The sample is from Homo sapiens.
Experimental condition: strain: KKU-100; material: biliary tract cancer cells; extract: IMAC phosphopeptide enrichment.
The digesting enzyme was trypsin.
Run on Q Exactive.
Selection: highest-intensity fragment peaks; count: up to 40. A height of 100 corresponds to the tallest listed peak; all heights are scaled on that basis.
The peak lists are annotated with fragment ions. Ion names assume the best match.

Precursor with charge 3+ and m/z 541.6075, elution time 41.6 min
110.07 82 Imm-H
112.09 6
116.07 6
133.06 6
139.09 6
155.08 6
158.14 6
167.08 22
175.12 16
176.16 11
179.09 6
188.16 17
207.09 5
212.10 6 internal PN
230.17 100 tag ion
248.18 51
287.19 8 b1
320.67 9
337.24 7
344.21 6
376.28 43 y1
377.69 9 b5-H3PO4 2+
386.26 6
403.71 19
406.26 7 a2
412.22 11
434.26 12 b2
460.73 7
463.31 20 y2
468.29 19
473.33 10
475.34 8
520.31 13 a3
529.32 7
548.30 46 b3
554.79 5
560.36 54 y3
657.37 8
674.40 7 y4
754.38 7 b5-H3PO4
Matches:
1) [+229.1629]-GFNHS[+79.9663]PNPSK[+229.1629] (99%)
Precursor error: -0.8 ppm
Cleavages seen: 7 of 9
From protein: Zinc finger protein 195 (ZNF195, O14628)
Residues: 390-399
Taxon: Homo sapiens
Order not shown by the fragments: H4-P6